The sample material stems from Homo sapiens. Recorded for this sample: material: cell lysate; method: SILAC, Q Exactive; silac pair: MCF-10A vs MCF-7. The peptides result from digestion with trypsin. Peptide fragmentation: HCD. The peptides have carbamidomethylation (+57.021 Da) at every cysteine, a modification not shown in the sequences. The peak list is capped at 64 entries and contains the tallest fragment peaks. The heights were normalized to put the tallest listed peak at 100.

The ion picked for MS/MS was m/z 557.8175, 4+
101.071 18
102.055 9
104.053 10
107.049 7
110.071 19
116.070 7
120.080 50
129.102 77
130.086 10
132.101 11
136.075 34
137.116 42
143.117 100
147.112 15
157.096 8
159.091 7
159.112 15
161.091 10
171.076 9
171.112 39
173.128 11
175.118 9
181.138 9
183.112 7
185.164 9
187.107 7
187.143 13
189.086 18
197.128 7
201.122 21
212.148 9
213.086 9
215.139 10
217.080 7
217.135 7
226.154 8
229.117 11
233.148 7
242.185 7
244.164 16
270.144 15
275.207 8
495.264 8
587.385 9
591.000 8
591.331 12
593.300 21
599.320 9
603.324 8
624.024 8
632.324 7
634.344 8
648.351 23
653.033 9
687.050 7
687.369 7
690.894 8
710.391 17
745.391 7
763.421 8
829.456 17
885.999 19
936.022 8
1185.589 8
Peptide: GLTSVIN(deam)QKLKDDEVAQLKK 60%; else GLTSVINQ(deam)KLKDDEVAQLKK 30%
Taxon: Homo sapiens
Neutral mass: 2227.241 Da
Labelled peaks for the first candidate:
* 101.071 = imm. Q
* 102.055 = imm. E
* 129.102 = y1-H2O
* 130.086 = y1-NH3
* 143.117 = a2
* 147.112 = y1
* 171.112 = b2
* 244.164 = a3
* 275.207 = y2
* 587.385 = y5
* 591.000 = y15 3+
* 591.331 = y15 3+ 13C
* 624.024 = y16 3+
* 653.033 = y17 3+
* 829.456 = y14 2+
* 885.999 = y15 2+